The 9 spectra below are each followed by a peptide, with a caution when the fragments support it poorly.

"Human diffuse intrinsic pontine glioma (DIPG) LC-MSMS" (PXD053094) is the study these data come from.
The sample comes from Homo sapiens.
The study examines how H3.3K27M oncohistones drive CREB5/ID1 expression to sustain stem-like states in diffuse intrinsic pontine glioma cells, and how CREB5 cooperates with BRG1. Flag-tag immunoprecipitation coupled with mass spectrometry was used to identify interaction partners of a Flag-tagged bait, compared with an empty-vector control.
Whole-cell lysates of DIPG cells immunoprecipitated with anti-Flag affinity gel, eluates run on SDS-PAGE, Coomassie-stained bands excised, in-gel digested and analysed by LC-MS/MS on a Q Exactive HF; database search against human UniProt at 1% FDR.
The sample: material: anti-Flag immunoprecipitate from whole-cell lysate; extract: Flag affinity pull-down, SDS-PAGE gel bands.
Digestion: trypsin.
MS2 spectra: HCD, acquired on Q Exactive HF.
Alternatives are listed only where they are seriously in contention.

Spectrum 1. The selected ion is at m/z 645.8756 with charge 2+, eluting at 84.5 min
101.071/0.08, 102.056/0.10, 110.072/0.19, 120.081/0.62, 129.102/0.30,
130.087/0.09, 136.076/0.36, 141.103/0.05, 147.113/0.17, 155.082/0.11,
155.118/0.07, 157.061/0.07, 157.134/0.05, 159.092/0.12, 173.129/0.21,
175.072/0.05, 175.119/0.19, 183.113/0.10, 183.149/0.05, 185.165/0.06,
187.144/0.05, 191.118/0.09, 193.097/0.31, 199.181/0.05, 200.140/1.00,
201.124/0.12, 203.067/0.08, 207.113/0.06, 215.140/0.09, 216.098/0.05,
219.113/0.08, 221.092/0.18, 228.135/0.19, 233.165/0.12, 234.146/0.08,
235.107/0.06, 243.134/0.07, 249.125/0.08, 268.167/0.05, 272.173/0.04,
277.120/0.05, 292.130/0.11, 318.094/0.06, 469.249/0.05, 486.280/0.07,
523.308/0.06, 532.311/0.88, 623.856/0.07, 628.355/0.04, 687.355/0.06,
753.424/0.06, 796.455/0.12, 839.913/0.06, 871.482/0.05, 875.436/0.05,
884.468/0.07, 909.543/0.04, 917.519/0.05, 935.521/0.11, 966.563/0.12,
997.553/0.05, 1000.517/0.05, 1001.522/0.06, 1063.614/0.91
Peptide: NLPKRTC[Propionamide]IFK
Match confidence: 0.40
Lower-ranked matches: n/a
Precursor neutral mass: 1289.737 Da
Peaks accounted for:
m/z 120.081: F immonium
m/z 129.102: y(1)-H2O
m/z 130.087: y(1)-NH3
m/z 147.113: y(1)
m/z 200.140: a(2)
m/z 228.135: b(2)
m/z 523.308: y(8)-H2O²⁺
m/z 532.311: y(8)²⁺
m/z 884.468: b(7)
m/z 966.563: y(7)
m/z 997.553: b(8)
m/z 1063.614: y(8)

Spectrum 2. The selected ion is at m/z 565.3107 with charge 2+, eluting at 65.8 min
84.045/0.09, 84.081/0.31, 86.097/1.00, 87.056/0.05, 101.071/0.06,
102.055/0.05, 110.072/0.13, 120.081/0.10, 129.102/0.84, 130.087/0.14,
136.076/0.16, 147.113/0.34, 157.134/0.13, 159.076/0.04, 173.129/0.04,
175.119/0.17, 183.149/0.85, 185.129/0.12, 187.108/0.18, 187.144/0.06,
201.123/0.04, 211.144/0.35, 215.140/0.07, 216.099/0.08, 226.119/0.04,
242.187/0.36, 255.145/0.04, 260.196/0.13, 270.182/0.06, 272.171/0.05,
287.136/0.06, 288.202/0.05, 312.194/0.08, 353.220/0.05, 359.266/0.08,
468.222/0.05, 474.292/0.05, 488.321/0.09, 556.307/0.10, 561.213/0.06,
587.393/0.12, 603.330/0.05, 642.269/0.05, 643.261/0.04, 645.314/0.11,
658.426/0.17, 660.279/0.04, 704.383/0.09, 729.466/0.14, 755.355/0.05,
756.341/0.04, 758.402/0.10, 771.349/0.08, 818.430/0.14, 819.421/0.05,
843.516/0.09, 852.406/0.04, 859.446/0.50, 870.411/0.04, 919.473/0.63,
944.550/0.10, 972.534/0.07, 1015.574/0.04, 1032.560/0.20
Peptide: PLTNTEDVLK
Match confidence: 0.99
Lower-ranked matches: n/a
Monoisotopic mass: 1128.6027 Da; Intensity explained: 65%; Bond coverage: 9 of 9; Protein: DNA-directed RNA polymerase III subunit RPC7 (POLR3G, O15318); Precursor neutral mass: 1128.607 Da; Order taken from the database: none
Peaks accounted for:
m/z 84.045: E-H2O immonium
m/z 84.081: K-NH3 immonium
m/z 86.097: L/I immonium
m/z 87.056: N immonium
m/z 102.055: E immonium
m/z 129.102: y(1)-H2O
m/z 130.087: y(1)-NH3
m/z 147.113: y(1)
m/z 183.149: a(2)
m/z 187.144: LT-CO internal
m/z 211.144: b(2)
m/z 215.140: LT internal
m/z 216.099: TN internal
m/z 242.187: y(2)-H2O
m/z 260.196: y(2)
m/z 312.194: b(3)
m/z 359.266: y(3)
m/z 474.292: y(4)
m/z 556.307: p-H2O²⁺
m/z 603.330: y(5)
m/z 704.383: y(6)
m/z 771.349: b(7)
m/z 818.430: y(7)
m/z 852.406: b(8)-H2O
m/z 870.411: b(8)
m/z 919.473: y(8)
m/z 1032.560: y(9)

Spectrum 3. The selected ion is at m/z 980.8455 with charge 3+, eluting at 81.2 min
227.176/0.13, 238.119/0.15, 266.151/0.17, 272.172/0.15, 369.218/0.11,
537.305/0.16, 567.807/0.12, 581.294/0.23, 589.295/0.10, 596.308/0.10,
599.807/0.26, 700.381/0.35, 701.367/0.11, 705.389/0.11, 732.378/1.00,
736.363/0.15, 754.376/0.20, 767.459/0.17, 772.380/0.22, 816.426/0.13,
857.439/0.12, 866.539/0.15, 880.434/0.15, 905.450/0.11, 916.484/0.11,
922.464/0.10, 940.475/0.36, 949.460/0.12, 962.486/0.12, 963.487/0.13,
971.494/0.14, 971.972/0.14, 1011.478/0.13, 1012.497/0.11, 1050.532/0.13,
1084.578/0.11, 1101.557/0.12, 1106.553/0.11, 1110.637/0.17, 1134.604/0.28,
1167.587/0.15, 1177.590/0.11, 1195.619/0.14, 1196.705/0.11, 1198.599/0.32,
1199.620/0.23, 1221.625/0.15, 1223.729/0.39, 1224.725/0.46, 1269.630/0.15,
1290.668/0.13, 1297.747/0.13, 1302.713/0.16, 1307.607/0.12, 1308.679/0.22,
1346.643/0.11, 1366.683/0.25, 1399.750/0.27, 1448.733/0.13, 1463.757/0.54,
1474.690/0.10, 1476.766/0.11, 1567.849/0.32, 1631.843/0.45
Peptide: SPLGSTASAPAPSALPAPPAPPVFHGM[Oxidation]LER picked at isotope +1
Match confidence: 0.85
Lower-ranked matches: n/a
Monoisotopic mass: 2938.5011 Da; Intensity explained: 54%; Bond coverage: 8 of 29; Protein: Histone-lysine N-methyltransferase SETDB1 (SETDB1, Q15047); Precursor neutral mass: 2939.515 Da (M+1 peak); Order taken from the database: S1-A9, P10-A11, P12-L15, P16-A17, P22-R30
Peaks accounted for:
m/z 266.151: PAP internal
m/z 537.305: PAPSAL internal
m/z 567.807: y(10)-CH4SO²⁺
m/z 596.308: b(7)-H2O
m/z 599.807: y(10)²⁺
m/z 700.381: y(13)-CH4SO²⁺
m/z 732.378: y(13)²⁺
m/z 754.376: b(9)-H2O
m/z 772.380: b(9)
m/z 816.426: y(15)²⁺
m/z 922.464: b(11)-H2O
m/z 940.475: b(11)
m/z 1084.578: y(21)²⁺
m/z 1101.557: y(9)
m/z 1106.553: b(13)-H2O
m/z 1134.604: y(10)-CH4SO
m/z 1177.590: b(14)-H2O
m/z 1198.599: y(10)
m/z 1269.630: y(11)
m/z 1290.668: b(15)-H2O
m/z 1308.679: b(15)
m/z 1366.683: y(12)
m/z 1399.750: y(13)-CH4SO
m/z 1463.757: y(13)
m/z 1476.766: b(17)
m/z 1567.849: y(15)-CH4SO
m/z 1631.843: y(15)

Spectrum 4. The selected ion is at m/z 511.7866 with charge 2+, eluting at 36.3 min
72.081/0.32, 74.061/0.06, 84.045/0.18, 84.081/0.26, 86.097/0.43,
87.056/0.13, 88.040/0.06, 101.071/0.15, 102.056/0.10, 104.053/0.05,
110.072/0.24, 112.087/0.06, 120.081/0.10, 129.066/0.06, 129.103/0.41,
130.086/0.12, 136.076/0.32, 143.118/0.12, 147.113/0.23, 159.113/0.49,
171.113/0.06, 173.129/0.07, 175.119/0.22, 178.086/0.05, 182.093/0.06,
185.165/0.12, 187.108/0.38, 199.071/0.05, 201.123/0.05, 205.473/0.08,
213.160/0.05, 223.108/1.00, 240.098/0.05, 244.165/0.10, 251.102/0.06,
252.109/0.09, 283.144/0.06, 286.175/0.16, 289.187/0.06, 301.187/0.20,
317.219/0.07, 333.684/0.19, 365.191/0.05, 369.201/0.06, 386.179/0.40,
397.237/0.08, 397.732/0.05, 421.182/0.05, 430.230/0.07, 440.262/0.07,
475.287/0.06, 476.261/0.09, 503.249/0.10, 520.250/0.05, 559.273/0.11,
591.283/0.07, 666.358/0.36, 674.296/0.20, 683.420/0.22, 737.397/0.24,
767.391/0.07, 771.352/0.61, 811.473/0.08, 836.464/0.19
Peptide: SVVAPEH[Carbamidomethyl]VK
Match confidence: 0.70
Lower-ranked matches: n/a
Precursor neutral mass: 1021.559 Da
Peaks accounted for:
m/z 72.081: V immonium
m/z 84.045: E-H2O immonium
m/z 84.081: K-NH3 immonium
m/z 102.056: E immonium
m/z 110.072: H immonium
m/z 129.103: y(1)-H2O
m/z 130.086: y(1)-NH3
m/z 147.113: y(1)
m/z 159.113: a(2)
m/z 187.108: b(2)
m/z 286.175: b(3)
m/z 333.684: y(5)²⁺
m/z 369.201: y(6)²⁺
m/z 421.182: PEH[Carbamidomethyl] internal
m/z 440.262: y(3)
m/z 520.250: PEH[Carbamidomethyl]V internal
m/z 666.358: y(5)
m/z 737.397: y(6)
m/z 836.464: y(7)

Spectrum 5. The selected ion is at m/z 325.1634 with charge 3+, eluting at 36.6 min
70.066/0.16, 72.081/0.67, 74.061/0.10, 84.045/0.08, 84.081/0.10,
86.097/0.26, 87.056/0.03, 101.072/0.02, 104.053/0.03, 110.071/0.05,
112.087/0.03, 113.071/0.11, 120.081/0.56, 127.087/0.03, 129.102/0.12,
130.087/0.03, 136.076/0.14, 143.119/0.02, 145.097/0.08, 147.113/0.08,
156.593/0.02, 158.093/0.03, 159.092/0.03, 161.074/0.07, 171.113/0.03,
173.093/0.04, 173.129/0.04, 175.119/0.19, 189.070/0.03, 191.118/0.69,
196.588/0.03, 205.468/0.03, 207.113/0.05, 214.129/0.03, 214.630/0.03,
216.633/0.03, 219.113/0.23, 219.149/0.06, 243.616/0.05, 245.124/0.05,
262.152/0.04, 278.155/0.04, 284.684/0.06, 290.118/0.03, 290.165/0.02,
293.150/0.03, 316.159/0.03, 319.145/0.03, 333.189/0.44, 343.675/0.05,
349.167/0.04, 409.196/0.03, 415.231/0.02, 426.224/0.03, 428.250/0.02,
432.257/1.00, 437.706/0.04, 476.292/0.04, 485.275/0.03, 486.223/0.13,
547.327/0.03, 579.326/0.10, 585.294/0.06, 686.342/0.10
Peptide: VGMTVHC[Propionamide]R
Match confidence: 0.75
Lower-ranked matches: n/a
Precursor neutral mass: 972.468 Da
Peaks accounted for:
m/z 72.081: V immonium
m/z 74.061: T immonium
m/z 104.053: M immonium
m/z 110.071: H immonium
m/z 112.087: R-NH3 immonium
m/z 129.102: a(2)
m/z 158.093: y(1)-NH3
m/z 175.119: y(1)
m/z 243.616: y(3)²⁺
m/z 290.118: GMT internal
m/z 293.150: y(4)²⁺
m/z 343.675: y(5)²⁺
m/z 349.167: y(2)
m/z 409.196: y(6)²⁺
m/z 437.706: y(7)²⁺
m/z 486.223: y(3)
m/z 585.294: y(4)
m/z 686.342: y(5)

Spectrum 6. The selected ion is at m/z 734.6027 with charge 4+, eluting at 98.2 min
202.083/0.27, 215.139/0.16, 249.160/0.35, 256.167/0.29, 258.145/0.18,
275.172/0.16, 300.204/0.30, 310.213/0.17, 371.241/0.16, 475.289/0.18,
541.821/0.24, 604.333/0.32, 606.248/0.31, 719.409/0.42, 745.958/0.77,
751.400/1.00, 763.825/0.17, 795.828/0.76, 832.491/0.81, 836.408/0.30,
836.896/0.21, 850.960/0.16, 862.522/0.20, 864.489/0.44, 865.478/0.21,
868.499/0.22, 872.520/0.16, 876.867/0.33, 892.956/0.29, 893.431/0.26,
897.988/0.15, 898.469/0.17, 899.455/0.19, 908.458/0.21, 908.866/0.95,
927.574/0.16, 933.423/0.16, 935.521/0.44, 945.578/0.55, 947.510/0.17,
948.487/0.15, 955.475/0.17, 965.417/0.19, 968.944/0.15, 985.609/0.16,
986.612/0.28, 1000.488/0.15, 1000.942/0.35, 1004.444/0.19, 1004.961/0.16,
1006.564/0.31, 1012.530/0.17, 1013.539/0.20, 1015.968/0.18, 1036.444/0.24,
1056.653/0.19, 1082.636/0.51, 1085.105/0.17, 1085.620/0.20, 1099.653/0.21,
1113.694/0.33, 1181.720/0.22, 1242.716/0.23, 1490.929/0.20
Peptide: SPLM[Oxidation]SEFQSQISSNPELAAIFESIQK plus a potassium ion in place of a proton (+37.956 Da), site not determined
Match confidence: 0.40
Lower-ranked matches: n/a
Precursor neutral mass: 2934.382 Da
Peaks accounted for:
m/z 256.167: LAA internal
m/z 258.145: y(2)-NH3
m/z 275.172: y(2)
m/z 475.289: y(4)
m/z 604.333: y(5)
m/z 751.400: y(6)
m/z 836.408: y(15)²⁺
m/z 864.489: y(7)
m/z 892.956: y(16)²⁺
m/z 935.521: y(8)
m/z 1000.488: y(18)²⁺
m/z 1006.564: y(9)

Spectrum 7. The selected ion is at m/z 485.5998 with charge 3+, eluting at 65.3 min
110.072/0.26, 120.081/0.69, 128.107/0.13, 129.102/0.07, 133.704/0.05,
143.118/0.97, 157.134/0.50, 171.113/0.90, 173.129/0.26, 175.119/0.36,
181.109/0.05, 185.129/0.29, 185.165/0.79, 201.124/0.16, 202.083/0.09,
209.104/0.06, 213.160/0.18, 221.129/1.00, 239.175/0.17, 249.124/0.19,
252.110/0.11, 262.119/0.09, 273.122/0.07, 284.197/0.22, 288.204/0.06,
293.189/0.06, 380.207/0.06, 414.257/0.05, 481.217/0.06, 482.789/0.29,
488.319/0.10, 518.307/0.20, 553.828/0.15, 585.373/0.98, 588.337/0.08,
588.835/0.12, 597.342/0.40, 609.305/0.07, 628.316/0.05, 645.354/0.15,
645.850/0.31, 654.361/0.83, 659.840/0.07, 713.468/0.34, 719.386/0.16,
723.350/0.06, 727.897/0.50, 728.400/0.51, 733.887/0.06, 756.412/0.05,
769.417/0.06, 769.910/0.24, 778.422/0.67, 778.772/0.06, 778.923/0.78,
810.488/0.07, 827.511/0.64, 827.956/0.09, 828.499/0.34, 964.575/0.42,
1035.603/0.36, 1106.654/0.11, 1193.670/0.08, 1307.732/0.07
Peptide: FNSAAHNKPSLIR
Match confidence: 0.99
Lower-ranked matches: n/a
Monoisotopic mass: 1453.7790 Da; Intensity explained: 52%; Bond coverage: 11 of 12; Protein: Cullin-associated NEDD8-dissociated protein 1 (CAND1, Q86VP6); Precursor neutral mass: 1453.778 Da; Order taken from the database: S10-L11
Peaks accounted for:
m/z 110.072: H immonium
m/z 120.081: F immonium
m/z 173.129: SL-CO internal
m/z 175.119: y(1)
m/z 181.109: AH-CO internal
m/z 201.124: SL internal
m/z 202.083: NS internal
m/z 209.104: AH internal
m/z 252.110: HN internal
m/z 262.119: b(2)
m/z 273.122: NSA internal
m/z 288.204: y(2)
m/z 293.189: y(5)²⁺
m/z 380.207: HNK internal
m/z 414.257: y(7)²⁺
m/z 482.789: y(8)²⁺
m/z 488.319: y(4)
m/z 518.307: y(9)²⁺
m/z 553.828: y(10)²⁺
m/z 585.373: y(5)
m/z 588.337: y(11)-H2O²⁺
m/z 588.835: y(11)-NH3²⁺
m/z 597.342: y(11)²⁺
m/z 645.354: y(12)-H2O²⁺
m/z 645.850: y(12)-NH3²⁺
m/z 654.361: y(12)²⁺
m/z 713.468: y(6)
m/z 727.897: p²⁺
m/z 728.400: p²⁺ 13C
m/z 810.488: y(7)-NH3
m/z 827.511: y(7)
m/z 964.575: y(8)
m/z 1035.603: y(9)
m/z 1106.654: y(10)
m/z 1193.670: y(11)
m/z 1307.732: y(12)

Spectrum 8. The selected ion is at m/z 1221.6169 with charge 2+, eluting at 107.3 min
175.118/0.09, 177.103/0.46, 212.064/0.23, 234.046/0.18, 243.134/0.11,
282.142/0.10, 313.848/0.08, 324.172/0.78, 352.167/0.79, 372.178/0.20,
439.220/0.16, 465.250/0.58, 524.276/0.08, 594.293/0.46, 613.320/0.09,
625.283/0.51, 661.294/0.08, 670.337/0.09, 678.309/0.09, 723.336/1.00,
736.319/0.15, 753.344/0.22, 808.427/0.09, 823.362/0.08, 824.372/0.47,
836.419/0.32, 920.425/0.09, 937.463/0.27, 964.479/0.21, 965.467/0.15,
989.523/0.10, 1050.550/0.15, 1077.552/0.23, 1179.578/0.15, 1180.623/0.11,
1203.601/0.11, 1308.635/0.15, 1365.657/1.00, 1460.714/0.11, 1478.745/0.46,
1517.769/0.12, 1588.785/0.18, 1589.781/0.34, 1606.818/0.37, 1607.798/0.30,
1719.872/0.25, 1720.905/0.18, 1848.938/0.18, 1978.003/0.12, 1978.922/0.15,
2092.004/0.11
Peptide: [Carbamidomethyl]-FFLEEIQLGEELLAQGEYEK
Match confidence: 0.70
Lower-ranked matches: n/a
Precursor neutral mass: 2441.219 Da
Peaks accounted for:
m/z 177.103: a(1)
m/z 243.134: LE internal
m/z 324.172: a(2)
m/z 352.167: b(2)
m/z 372.178: LEE internal
m/z 439.220: y(3)
m/z 465.250: b(3)
m/z 594.293: b(4)
m/z 625.283: y(5)
m/z 723.336: b(5)
m/z 736.319: y(6)-NH3
m/z 753.344: y(6)
m/z 808.427: a(6)
m/z 824.372: y(7)
m/z 836.419: b(6)
m/z 937.463: y(8)
m/z 964.479: b(7)
m/z 1050.550: y(9)
m/z 1077.552: b(8)
m/z 1179.578: y(10)
m/z 1308.635: y(11)
m/z 1365.657: y(12)
m/z 1460.714: y(13)-H2O
m/z 1478.745: y(13)
m/z 1588.785: y(14)-H2O
m/z 1589.781: y(14)-NH3
m/z 1606.818: y(14)
m/z 1719.872: y(15)
m/z 1848.938: y(16)

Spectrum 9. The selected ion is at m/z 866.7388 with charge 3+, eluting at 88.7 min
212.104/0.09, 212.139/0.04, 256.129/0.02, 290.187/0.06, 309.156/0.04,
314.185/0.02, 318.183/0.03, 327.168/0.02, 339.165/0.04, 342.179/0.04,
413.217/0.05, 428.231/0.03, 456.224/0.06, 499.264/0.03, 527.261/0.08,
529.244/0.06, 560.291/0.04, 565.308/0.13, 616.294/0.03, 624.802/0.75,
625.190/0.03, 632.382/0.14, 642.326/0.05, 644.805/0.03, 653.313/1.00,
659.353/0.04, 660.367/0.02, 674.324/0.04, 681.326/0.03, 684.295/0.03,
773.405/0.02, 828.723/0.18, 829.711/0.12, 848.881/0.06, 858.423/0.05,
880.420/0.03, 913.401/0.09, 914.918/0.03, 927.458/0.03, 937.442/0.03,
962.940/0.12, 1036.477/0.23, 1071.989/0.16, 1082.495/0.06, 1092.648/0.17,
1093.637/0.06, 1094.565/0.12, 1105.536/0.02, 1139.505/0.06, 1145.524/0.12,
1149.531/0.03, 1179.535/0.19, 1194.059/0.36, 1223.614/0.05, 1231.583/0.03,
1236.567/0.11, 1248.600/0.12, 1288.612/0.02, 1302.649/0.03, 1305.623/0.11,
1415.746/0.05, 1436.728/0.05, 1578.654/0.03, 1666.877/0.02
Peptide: GGPPFAFVEFE[Carbamidomethyl]DPRDAEDAVYGR
Match confidence: 0.15
Lower-ranked matches: GGPPFAFVEFED[Carbamidomethyl]PRDAEDAVYGR 0.10; GGPPFAFVEFEDPRDAE[Carbamidomethyl]DAVYGR 0.05
The site of the modification is ambiguous.
Precursor neutral mass: 2597.195 Da
Peaks accounted for, taking the likeliest candidate:
m/z 212.104: b(3)
m/z 309.156: b(4)
m/z 318.183: AFV internal
m/z 342.179: PPF internal
m/z 413.217: PPFA internal
m/z 428.231: a(5)
m/z 456.224: b(5)
m/z 499.264: a(6)
m/z 527.261: b(6)
m/z 560.291: PPFAF internal
m/z 565.308: y(5)
m/z 616.294: y(11)-NH3²⁺
m/z 624.802: y(11)²⁺
m/z 659.353: PPFAFV internal
m/z 674.324: b(7)
m/z 684.295: PRDAED internal
m/z 773.405: b(8)
m/z 828.723: y(21)³⁺
m/z 848.881: y(14)²⁺
m/z 880.420: y(8)
m/z 913.401: y(15)²⁺
m/z 962.940: y(16)²⁺
m/z 1036.477: y(17)²⁺
m/z 1071.989: y(18)²⁺
m/z 1145.524: y(19)²⁺
m/z 1194.059: y(20)²⁺
m/z 1231.583: y(11)-NH3
m/z 1248.600: y(11)